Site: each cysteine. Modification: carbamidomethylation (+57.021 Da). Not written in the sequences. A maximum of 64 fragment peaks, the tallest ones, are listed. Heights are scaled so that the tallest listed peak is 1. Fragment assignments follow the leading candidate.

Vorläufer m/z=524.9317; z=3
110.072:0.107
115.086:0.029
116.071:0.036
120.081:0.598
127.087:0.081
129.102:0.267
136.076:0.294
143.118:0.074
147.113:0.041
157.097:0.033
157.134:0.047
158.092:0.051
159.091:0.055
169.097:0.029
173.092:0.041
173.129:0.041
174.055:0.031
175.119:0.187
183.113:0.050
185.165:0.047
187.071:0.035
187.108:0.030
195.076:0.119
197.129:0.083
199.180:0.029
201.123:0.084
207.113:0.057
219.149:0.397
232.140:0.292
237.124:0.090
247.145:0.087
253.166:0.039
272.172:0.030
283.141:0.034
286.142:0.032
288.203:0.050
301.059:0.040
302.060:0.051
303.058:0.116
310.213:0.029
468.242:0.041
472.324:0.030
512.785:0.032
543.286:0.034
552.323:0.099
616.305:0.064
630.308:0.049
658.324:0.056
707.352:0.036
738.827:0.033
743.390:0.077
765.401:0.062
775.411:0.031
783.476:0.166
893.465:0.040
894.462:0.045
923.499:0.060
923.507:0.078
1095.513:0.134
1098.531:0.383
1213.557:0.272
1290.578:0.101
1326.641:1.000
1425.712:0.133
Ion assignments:
120.081 → immonium F
136.076 → immonium Y
158.092 → y1-NH3
173.092 → internal-TA
175.119 → y1
187.071 → internal-AD
219.149 → a2
232.140 → y2
247.145 → b2
468.242 → y8++
616.305 → y6
1098.531 → y9
1213.557 → y10
1326.641 → y11
1425.712 → y12
Likeliest peptide: FVLDYYRPTADGR (almost certain)
Calculated mass: 1571.7732 Da; Precursor mass error: +0.0 ppm; Bond coverage: 8 of 12; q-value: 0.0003; Neutral mass: 1571.773 Da; Residues the ladder does not order: Y6-R7, P8-D11

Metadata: Sample: Pseudomonas aeruginosa BWHPSA046. The sample: strain: PAO1; material: total cell lysate; extract: streptavidin enrichment of desthiobiotin-clicked proteins. Proteins were proteolysed with trypsin. The instrument was Q Exactive Plus. Note that fragments of known charge are reported as if singly charged.